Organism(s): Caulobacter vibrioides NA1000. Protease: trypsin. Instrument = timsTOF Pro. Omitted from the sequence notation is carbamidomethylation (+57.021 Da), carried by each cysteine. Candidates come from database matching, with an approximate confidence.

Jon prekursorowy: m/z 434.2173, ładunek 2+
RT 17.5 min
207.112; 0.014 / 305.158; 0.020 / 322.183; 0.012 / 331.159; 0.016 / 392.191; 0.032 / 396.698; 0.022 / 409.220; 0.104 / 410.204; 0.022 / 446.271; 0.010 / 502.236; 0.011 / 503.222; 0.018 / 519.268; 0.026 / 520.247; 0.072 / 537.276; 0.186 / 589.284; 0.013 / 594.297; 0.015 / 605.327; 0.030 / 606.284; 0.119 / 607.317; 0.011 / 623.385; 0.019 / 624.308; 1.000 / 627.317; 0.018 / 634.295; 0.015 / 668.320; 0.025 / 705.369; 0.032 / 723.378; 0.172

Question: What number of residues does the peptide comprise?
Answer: 8 residues long.

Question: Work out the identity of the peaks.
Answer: 322.183 is y2, 409.220 is y3, 537.276 is y4, 624.308 is y5, 723.378 is y6, 331.159 is b4, 305.158 is y2-NH3, 392.191 is y3-NH3, 519.268 is y4-H2O, 520.247 is y4-NH3, 705.369 is y6-H2O, 396.698 is y7-H2O^2

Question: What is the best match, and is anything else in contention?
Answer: GSVSQSFR (prob. 0.99)

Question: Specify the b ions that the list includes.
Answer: b4.

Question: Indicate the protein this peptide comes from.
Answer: TonB-dependent outer membrane receptor (CCNA_01034, A0A0H3C8G9), residues 767 to 774.

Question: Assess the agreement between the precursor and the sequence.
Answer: Compared with the calculated m/z (434.2196), the error amounts to -5.3 ppm.